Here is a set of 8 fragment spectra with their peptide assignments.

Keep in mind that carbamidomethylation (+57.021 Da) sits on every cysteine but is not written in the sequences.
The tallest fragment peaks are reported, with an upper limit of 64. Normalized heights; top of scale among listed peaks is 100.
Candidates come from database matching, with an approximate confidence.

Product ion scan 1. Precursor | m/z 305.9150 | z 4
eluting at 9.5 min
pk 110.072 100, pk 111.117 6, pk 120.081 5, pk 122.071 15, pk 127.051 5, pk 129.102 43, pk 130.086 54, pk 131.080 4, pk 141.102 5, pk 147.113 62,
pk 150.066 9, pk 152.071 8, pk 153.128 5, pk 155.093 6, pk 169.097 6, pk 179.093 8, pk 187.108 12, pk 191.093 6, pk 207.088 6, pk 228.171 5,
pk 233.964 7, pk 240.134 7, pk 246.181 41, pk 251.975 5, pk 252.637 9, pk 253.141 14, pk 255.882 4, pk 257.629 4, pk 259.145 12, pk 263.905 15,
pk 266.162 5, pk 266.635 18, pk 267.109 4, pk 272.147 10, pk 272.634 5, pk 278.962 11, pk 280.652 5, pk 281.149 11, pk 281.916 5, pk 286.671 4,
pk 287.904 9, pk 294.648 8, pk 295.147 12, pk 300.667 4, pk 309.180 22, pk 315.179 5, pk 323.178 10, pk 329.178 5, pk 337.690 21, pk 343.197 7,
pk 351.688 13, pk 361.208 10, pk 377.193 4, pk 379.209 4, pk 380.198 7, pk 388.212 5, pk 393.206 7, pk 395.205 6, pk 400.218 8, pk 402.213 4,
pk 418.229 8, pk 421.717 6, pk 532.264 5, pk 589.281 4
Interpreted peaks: 110.072 (immonium H), 129.102 (y(1)-18), 130.086 (y(1)-17), 147.113 (y(1)), 228.171 (y(2)-18), 246.181 (y(2)), 257.629 (b(4)-18^2), 266.162 (b(2)), 266.635 (b(4)^2), 267.109 (int(EH)), 323.178 (b(5)^2), 343.197 (y(3)-18), 351.688 (b(6)^2), 361.208 (y(3)), 377.193 (b(3)-18), 393.206 (b(7)-18^2), 395.205 (b(3)), 400.218 (y(4)-18), 402.213 (b(7)^2), 418.229 (y(4)), 421.717 (b(8)-18^2), 532.264 (b(4))
Top candidate: HKEHLGTGDVK [very high]

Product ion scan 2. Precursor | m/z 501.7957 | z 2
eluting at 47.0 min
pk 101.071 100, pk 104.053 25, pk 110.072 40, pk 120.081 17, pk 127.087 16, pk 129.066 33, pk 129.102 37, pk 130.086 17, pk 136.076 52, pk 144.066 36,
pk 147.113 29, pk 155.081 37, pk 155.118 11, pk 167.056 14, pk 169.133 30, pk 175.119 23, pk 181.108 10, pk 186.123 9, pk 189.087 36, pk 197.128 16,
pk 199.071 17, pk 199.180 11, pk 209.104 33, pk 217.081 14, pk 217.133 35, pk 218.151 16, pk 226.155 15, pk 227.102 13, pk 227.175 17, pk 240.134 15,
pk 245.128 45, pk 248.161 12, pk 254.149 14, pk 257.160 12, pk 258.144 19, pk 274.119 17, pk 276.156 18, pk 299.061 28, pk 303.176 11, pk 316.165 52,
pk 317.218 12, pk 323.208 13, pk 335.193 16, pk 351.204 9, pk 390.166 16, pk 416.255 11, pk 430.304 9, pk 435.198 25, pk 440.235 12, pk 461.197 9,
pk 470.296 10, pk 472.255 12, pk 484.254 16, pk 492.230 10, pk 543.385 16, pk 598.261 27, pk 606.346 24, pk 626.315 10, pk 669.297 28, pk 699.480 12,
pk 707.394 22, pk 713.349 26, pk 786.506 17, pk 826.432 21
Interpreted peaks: 129.102 (y(1)-18), 130.086 (y(1)-17), 147.113 (y(1)), 189.087 (a(2)), 199.071 (b(2)-18), 217.081 (b(2)), 218.151 (y(2)), 317.218 (y(3)), 430.304 (y(4)), 543.385 (y(5)), 699.480 (y(7)), 786.506 (y(8))
Top candidate: DTSGVLLVAK [high]

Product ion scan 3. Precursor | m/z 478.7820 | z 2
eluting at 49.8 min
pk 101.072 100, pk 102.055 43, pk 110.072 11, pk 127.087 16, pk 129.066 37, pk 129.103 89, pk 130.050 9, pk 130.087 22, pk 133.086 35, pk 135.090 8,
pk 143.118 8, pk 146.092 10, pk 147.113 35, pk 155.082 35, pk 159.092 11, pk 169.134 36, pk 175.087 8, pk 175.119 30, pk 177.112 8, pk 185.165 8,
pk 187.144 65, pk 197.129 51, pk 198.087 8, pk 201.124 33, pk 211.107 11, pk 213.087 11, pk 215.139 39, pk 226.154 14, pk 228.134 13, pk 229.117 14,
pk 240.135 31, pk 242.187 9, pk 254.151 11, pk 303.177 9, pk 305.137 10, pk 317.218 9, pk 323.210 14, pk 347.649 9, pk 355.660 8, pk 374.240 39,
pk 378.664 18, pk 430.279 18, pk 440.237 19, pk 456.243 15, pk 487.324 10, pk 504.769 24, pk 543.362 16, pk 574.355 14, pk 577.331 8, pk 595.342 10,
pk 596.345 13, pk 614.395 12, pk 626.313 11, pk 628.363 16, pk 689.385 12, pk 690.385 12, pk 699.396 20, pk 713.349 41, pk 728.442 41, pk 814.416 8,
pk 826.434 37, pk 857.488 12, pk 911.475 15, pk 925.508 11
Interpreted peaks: 102.055 (immonium E), 175.119 (y(1)), 201.124 (a(2)), 211.107 (b(2)-18), 229.117 (b(2)), 430.279 (y(4)), 543.362 (y(5)), 614.395 (y(6)), 728.442 (y(7)), 857.488 (y(8))
Top candidate: VENALAALR [high]

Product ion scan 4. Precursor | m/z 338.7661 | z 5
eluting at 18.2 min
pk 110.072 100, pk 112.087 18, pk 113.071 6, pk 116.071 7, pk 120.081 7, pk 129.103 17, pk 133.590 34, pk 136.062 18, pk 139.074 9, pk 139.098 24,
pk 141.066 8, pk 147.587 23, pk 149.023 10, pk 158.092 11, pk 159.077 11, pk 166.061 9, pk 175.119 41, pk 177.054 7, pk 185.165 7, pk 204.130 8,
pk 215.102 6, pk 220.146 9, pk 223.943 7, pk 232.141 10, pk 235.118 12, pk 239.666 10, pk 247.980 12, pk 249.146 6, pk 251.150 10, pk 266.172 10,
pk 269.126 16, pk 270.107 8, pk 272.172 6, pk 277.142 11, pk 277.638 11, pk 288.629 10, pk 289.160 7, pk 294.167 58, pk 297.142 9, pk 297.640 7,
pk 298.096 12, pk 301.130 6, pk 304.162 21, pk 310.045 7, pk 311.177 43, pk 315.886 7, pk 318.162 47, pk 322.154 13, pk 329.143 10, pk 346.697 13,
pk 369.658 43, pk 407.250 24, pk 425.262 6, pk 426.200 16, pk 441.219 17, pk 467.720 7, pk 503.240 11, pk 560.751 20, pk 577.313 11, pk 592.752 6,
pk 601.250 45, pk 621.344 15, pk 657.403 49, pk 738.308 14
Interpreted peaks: 110.072 (immonium H), 112.087 (immonium R-17), 139.074 (b(2)-17^2), 147.587 (b(2)^2), 158.092 (y(1)-17), 175.119 (y(1)), 204.130 (b(3)^2), 215.102 (int(VD)), 251.150 (int(HI)), 266.172 (a(2)), 277.142 (b(2)-17), 294.167 (b(2)), 298.096 (int(HC)), 301.130 (y(4)^2), 304.162 (y(2)), 311.177 (b(5)^2), 346.697 (b(6)^2), 369.658 (y(5)^2), 407.250 (b(3)), 426.200 (y(6)^2), 441.219 (y(3)), 560.751 (y(9)-64^2), 592.752 (y(9)^2), 601.250 (y(4)), 621.344 (b(5)), 738.308 (y(5))
Top candidate: RHIVDAM[+15.9949]LHCHER [very high]

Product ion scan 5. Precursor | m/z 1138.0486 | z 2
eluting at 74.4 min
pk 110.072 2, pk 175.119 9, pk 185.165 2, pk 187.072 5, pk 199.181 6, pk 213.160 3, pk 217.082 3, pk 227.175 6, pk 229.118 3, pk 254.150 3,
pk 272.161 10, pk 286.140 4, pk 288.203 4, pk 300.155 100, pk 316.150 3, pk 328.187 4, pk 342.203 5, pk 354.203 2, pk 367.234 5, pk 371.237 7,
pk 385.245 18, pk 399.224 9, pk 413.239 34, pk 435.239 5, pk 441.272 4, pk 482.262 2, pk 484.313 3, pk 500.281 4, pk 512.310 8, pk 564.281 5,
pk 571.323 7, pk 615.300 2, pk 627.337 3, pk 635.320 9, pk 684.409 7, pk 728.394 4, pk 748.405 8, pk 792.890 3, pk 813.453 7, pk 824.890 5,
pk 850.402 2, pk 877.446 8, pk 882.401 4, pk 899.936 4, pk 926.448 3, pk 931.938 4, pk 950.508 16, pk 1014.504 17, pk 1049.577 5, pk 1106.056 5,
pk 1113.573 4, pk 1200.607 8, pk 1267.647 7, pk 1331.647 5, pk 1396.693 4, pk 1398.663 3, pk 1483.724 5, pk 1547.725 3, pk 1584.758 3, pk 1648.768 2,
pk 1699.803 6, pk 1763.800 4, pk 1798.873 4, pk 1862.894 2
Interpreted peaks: 110.072 (immonium H), 175.119 (y(1)), 185.165 (int(IV-28)), 187.072 (b(2)), 199.181 (int(LI-28)), 213.160 (int(IV)), 217.082 (int(DT)), 227.175 (int(LI)), 229.118 (int(DL)), 272.161 (a(3)), 288.203 (y(2)), 300.155 (b(3)), 316.150 (int(VDT)), 328.187 (int(IVD)), 342.203 (int(DLI)), 385.245 (a(4)), 413.239 (b(4)), 435.239 (y(3)), 441.272 (int(DLIV)), 484.313 (a(5)), 500.281 (y(4)-64), 512.310 (b(5)), 564.281 (y(4)), 571.323 (y(5)-64), 627.337 (b(6)), 635.320 (y(5)), 684.409 (y(6)-64), 748.405 (y(6)), 792.890 (y(14)-64^2), 813.453 (y(7)-64), 824.890 (y(14)^2), 850.402 (y(15)-64^2), 877.446 (y(7)), 882.401 (y(15)^2), 899.936 (y(16)-64^2), 926.448 (b(9)-18), 931.938 (y(16)^2), 950.508 (y(8)-64), 1014.504 (y(8)), 1049.577 (y(9)-64), 1106.056 (precursor-64^2), 1113.573 (y(9)), 1200.607 (y(10)), 1267.647 (y(11)-64), 1331.647 (y(11)), 1396.693 (y(12)-64), 1398.663 (b(13)), 1483.724 (y(13)-64), 1547.725 (y(13)), 1648.768 (y(14)), 1699.803 (y(15)-64), 1763.800 (y(15)), 1798.873 (y(16)-64)
Top candidate: ADLIVDTSEMSVHELAEM[+15.9949]LR [very high]

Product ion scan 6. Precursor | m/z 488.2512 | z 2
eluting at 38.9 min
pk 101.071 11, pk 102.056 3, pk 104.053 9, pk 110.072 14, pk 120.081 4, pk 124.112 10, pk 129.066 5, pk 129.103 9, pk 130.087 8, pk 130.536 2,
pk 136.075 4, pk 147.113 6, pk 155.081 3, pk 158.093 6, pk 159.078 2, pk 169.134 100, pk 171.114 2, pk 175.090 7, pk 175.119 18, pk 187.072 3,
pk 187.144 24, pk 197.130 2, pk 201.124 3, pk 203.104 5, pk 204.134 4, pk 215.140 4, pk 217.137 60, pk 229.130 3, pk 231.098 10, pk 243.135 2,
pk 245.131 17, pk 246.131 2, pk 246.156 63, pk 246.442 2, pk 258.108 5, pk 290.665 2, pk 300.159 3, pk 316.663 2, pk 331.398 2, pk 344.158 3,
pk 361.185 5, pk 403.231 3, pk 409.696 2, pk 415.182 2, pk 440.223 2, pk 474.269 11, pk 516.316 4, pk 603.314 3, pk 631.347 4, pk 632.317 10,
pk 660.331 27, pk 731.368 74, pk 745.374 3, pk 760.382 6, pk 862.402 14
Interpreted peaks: 101.071 (int(AG-28)), 102.056 (immonium E), 104.053 (immonium M), 129.066 (int(AG)), 158.093 (y(1)-17), 159.078 (int(GE-28)), 175.119 (y(1)), 187.072 (int(GE)), 215.140 (int(EL-28)), 217.137 (a(2)), 229.130 (y(2)-17), 243.135 (int(EL)), 245.131 (b(2)), 246.156 (y(2)), 258.108 (int(AGE)), 344.158 (y(3)-17), 361.185 (y(3)), 415.182 (int(GELD)), 474.269 (y(4)), 603.314 (y(5)), 660.331 (y(6)), 731.368 (y(7)), 862.402 (y(8))
Top candidate: LMAGELDAR [very high]

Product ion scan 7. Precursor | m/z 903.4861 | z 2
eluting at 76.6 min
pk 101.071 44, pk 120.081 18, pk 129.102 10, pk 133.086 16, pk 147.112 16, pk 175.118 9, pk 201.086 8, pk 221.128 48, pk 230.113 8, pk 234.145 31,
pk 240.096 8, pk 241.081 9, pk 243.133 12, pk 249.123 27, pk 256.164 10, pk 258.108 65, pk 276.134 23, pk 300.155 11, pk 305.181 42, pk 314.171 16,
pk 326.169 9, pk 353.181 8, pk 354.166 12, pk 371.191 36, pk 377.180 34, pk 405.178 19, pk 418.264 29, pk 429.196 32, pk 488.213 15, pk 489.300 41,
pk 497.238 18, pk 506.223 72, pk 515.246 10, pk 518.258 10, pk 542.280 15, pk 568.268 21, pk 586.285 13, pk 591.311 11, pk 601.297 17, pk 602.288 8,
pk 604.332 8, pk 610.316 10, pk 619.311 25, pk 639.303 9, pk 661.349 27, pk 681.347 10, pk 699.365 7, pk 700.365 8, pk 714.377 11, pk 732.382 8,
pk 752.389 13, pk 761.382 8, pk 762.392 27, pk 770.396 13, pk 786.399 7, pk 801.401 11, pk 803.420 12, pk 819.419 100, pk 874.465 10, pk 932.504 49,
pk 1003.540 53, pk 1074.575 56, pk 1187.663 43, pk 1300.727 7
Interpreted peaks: 101.071 (immonium Q), 120.081 (immonium F), 129.102 (y(1)-18), 147.112 (y(1)), 221.128 (a(2)), 230.113 (int(QE-28)), 234.145 (y(2)), 240.096 (int(QE-18)), 243.133 (int(EI)), 249.123 (b(2)), 256.164 (int(LAA)), 258.108 (int(QE)), 276.134 (int(FQ)), 300.155 (int(DAL)), 305.181 (y(3)), 353.181 (int(QEI-18)), 371.191 (int(QEI)), 377.180 (b(3)), 405.178 (int(FQE)), 418.264 (y(4)), 488.213 (b(4)-18), 489.300 (y(5)), 506.223 (b(4)), 518.258 (int(FQEI)), 591.311 (a(5)), 601.297 (b(5)-18), 604.332 (y(6)), 619.311 (b(5)), 661.349 (y(7)), 714.377 (b(6)-18), 762.392 (y(8)), 786.399 (b(7)-17), 801.401 (y(9)-18), 803.420 (b(7)), 819.419 (y(9)), 874.465 (b(8)), 932.504 (y(10)), 1003.540 (y(11)), 1074.575 (y(12)), 1187.663 (y(13))
Top candidate: TFQEILAALGTGDALASK [very high]

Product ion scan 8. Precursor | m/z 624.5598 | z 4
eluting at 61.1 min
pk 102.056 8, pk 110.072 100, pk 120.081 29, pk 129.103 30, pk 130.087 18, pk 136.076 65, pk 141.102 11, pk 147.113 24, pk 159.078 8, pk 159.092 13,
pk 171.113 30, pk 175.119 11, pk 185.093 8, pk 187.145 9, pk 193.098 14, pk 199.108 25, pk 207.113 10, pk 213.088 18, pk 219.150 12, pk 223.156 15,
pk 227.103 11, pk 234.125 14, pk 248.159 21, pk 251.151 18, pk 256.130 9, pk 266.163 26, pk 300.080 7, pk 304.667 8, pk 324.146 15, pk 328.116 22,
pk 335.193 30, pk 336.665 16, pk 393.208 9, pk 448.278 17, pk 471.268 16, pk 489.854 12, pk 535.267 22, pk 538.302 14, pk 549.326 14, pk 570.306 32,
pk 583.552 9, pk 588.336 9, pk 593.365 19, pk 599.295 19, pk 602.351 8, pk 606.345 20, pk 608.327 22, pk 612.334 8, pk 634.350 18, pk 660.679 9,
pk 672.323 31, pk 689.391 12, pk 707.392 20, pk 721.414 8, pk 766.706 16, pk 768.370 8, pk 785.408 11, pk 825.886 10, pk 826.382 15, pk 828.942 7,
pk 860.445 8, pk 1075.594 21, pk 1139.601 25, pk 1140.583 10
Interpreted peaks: 102.056 (immonium E), 110.072 (immonium H), 120.081 (immonium F), 159.092 (immonium W), 171.113 (a(2)), 175.119 (y(1)), 199.108 (b(2)), 256.130 (int(PAS)), 304.667 (y(5)-64^2), 328.116 (int(PDD)), 336.665 (y(5)^2), 393.208 (y(6)^2), 471.268 (y(4)-64), 535.267 (y(4)), 538.302 (y(10)-64^2), 570.306 (y(10)^2), 599.295 (y(20)^4), 602.351 (y(11)-64^2), 608.327 (y(5)-64), 634.350 (y(11)^2), 660.679 (y(16)^3), 672.323 (y(5)), 721.414 (y(6)-64), 785.408 (y(6)), 860.445 (y(14)^2), 1139.601 (y(10))
Top candidate: TPDDSFLEWHKPASVLHNM[+15.9949]VR [high]

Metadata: Proteolytic enzyme: trypsin. Acquisition details: instrument Q Exactive HF, fragmentation HCD.